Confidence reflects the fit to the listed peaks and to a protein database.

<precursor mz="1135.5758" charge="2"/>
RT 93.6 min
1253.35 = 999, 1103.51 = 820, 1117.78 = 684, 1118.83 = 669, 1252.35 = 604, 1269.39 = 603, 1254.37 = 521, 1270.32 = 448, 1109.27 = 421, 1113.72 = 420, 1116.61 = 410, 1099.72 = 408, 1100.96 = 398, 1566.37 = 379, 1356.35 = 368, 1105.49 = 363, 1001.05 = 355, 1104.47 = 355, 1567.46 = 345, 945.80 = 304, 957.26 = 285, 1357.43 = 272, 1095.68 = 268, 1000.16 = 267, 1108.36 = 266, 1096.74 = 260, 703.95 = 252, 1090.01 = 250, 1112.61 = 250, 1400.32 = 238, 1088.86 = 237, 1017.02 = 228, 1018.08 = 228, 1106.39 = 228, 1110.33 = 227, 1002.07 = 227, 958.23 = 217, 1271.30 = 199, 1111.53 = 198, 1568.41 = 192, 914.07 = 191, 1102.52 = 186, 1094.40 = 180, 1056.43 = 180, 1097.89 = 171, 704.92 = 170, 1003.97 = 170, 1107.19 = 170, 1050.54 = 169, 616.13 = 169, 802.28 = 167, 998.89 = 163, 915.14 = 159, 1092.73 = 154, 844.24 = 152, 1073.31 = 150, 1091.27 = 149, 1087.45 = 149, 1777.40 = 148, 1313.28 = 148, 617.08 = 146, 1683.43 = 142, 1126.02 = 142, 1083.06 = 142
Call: FDYYDPISPWALDIGGSLIK
Estimated probability: 90%
Alternative assignments: nothing close
Modifications: none
Mass error: +2.8 ppm
Intensity explained: 16%
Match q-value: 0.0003
Fragment matches: 703.95 = b5 | 802.28 = y8 | 914.07 = b7 | 1001.05 = b8 | 1002.07 = b8 iso1 | 1269.39 = y12 | 1270.32 = y12 iso1 | 1356.35 = y13 | 1357.43 = y13 iso1

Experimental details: The enzyme used for digestion was trypsin. Fragmentation technique: CID. Fragments were measured at unit resolution, so match them within 0.5 m/z.